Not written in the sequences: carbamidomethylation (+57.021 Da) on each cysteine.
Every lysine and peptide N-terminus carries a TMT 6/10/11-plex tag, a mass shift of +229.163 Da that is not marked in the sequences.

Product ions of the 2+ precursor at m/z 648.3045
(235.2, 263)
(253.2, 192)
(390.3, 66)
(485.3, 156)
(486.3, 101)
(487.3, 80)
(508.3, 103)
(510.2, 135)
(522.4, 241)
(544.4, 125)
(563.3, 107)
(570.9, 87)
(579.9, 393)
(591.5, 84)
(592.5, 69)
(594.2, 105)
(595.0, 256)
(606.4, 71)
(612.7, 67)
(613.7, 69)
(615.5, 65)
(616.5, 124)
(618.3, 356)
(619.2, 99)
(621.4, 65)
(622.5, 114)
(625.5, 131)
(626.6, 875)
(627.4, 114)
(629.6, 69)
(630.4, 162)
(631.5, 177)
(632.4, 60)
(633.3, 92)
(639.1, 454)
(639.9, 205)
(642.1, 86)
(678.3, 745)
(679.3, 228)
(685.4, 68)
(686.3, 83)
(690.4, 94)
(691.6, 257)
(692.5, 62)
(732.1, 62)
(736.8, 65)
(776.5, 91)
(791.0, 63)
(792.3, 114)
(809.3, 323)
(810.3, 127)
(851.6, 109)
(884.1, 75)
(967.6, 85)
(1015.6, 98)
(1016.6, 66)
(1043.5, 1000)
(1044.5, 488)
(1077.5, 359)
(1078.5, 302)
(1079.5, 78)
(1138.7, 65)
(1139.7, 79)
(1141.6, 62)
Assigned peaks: y2-H2O (235.2), y2 (253.2), y3 (390.3), b7++ (522.4), b3 (563.3), b8++ (570.9), y5 (618.3), y5 isotope (619.2), precursor-H2O++ (639.1), b4 (678.3), b4 isotope (679.3), b5 (809.3), b5 isotope (810.3), b7 (1043.5), b7 isotope (1044.5)
Call: FGEDMPHPH (prob. 0.98)
Modifications: only the fixed ones | Formula: C55[13C]4H83N14[15N]O16S | Calculated mass: 1294.5967 Da | Precursor mass error: -1.8 ppm | Backbone bonds with an ion: 6 of 8 | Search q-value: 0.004 | Protein: Protein deacetylase HDAC6 (HDAC6, Q9UBN7) | Protein positions: 1207-1215 | Organism: Homo sapiens | Measured neutral mass: 1294.594 Da | Order not fixed by the main ion series: F1-E3

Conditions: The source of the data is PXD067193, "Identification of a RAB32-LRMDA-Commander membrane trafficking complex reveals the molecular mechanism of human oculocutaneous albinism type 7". Sample: Homo sapiens. Recorded for this sample: material: GFP-trap pulldown from cultured cells; treatment: GFP-trap pull-down; method: TMT 10plex, high-pH fractionated, SPS-MS3, Proteome Discoverer result file. Protein digestion was performed with trypsin. The fragments were produced by CID. Fragments were measured at unit resolution, so match them within 0.5 m/z.